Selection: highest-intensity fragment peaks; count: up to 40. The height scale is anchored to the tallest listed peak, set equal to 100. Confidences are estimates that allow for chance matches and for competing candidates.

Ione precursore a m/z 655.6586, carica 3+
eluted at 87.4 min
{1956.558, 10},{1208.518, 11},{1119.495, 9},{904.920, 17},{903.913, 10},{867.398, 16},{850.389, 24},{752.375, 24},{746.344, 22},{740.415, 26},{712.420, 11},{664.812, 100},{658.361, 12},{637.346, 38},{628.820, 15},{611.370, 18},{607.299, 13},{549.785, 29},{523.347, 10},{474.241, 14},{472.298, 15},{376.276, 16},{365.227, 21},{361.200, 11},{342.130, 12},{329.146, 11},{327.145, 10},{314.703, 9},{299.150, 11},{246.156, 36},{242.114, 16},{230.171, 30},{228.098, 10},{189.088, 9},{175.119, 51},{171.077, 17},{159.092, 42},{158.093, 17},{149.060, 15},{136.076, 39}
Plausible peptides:
1) (+229.16)-IEREPEDN(+0.98)DYLWR (very strong, 99%)
Modifications: a TMT 6/10/11-plex tag on the N-terminus and deamidation on N8
Molecular formula: C84[13C]4H130N21[15N]O29
Cleavages seen: 9 of 12
Measured neutral mass: 1963.954 Da
Order not shown by the fragments: I1-E2, P5-D7
Peak annotations: 136.08: imm. Y; 158.09: y1-NH3; 159.09: imm. W; 175.12: y1; 230.17: whole tag; 314.70: b3++; 342.13: internal-PED; 361.20: y2; 472.30: b2; 549.79: b7++; 607.30: b8++; 611.37: b3-NH3; 637.35: y4; 664.81: b9++; 740.42: b4-NH3; 746.34: b10++; 752.38: y5; 867.40: y6; 1208.52: y9

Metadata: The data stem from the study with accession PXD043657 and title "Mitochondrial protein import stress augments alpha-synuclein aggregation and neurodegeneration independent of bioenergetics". Material from Mus musculus was analysed. Experimental condition: material: spinal cord, Triton X-100 insoluble fraction; extract: 0.5% Triton X-100 insoluble fraction. Proteins were subjected to digestion with trypsin. For these measurements the instrument was Orbitrap Fusion Lumos.